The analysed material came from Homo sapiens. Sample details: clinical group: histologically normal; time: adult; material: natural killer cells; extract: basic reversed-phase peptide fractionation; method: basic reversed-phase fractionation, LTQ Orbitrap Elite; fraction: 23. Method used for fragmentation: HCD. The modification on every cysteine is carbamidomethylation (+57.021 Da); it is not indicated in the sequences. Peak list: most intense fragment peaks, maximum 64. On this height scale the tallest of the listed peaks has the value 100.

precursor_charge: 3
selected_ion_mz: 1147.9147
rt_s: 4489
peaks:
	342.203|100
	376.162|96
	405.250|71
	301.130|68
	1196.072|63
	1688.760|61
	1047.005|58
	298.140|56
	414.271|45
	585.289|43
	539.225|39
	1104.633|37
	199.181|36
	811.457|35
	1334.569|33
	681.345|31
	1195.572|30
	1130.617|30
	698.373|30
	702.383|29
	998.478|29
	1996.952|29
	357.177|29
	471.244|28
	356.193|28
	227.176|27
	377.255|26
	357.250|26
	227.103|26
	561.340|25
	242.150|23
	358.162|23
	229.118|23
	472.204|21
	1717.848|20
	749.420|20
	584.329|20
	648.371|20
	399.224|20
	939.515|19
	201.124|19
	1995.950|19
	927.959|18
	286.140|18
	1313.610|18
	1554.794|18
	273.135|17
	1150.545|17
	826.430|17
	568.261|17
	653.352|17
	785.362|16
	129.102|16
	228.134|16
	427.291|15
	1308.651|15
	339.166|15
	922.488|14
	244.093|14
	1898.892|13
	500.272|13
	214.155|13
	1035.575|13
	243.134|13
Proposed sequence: LLDLENIQIPEAPPPIPKEPSSYDFVYHYG
Certainty: 0.99
Competing matches: none close
Modifications: none
Elemental formula: C162H237N35O48
Precursor mass error: +1.2 ppm
Share of listed intensity explained: 58%
From protein: Engulfment and cell motility protein 2 (ELMO2, Q96JJ3)
Precursor neutral mass: 3440.722 Da
Order not fixed by the main ion series: L4-E5, P10-A12, P15-I16, P17-E19, P20-D24, F25-V26, H28-G30
Annotated peaks: 342.203: b3 | 376.162: y3 | 405.250: int PPPI | 1196.072: y21^2 isotope | 1688.760: y14 | 1047.005: y18^2 | 298.140: int PEA | 539.225: y4 | 199.181: a2 | 811.457: b7 | 1334.569: y11 | 681.345: b6-17 | 1195.572: y21^2 | 698.373: b6 | 998.478: y17^2 | 1996.952: y17 isotope | 357.177: int LEN | 471.244: int LDLE | 356.193: int NIQ | 227.176: b2 | 358.162: int DLE | 472.204: int DLEN | 584.329: b5 | 939.515: b8 | 1995.950: y17 | 785.362: y6 | 339.166: int LEN-18 | 922.488: b8-17 | 1898.892: y16 | 1035.575: b9-17